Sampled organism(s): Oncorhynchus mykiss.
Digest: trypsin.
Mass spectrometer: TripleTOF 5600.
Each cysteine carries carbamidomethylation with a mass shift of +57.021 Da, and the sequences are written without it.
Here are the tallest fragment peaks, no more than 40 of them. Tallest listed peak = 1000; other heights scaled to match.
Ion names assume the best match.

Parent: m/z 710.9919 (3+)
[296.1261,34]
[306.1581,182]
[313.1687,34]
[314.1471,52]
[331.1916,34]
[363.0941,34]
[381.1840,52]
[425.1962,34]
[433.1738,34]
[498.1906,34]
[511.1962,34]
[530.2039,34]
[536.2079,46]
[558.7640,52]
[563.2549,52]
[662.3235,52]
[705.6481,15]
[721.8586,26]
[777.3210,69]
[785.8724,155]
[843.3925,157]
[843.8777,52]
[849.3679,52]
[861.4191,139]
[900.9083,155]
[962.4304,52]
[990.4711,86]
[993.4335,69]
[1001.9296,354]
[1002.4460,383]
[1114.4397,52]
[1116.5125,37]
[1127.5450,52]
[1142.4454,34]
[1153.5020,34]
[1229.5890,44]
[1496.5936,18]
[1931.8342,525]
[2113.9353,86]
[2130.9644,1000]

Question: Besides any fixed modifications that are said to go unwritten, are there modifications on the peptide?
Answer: None to report.

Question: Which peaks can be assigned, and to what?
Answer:
ion	m/z
y2	306.1581
b3-18	313.1687
b3-17	314.1471
y4	563.2549
y5	662.3235
y13(2+)	785.8724
y14(2+)	843.3925
y7	861.4191
y15(2+)	900.9083
y8	990.4711
y17-17(2+)	993.4335
y17(2+)	1001.9296
y9	1127.5450
y16	1931.8342
p	2130.9644

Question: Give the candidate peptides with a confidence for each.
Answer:
- KAMDDEGRTHEAQVQEMR (99%)